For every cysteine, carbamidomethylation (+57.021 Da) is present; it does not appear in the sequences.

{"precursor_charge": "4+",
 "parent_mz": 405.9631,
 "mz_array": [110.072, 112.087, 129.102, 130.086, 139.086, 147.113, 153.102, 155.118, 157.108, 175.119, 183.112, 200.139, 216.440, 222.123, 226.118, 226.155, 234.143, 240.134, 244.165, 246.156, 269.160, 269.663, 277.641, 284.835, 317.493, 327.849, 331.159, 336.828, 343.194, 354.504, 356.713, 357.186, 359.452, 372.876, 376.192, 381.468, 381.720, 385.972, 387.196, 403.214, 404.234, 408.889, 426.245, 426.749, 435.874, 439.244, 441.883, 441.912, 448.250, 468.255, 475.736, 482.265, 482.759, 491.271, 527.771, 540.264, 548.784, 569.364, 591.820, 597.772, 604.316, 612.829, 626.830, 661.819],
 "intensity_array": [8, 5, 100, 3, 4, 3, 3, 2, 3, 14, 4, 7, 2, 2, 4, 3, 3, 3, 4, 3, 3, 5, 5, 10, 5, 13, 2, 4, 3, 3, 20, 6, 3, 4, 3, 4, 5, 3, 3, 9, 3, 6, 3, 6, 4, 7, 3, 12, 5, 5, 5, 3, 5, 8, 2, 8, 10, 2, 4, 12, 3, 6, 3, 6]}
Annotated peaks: none
Top hit: no reliable match

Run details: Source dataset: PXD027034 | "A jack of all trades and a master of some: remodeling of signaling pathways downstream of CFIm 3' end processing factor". Sample organism: Homo sapiens. Experimental condition: material: cultured cells (cell line). Which instrument? Q Exactive HF.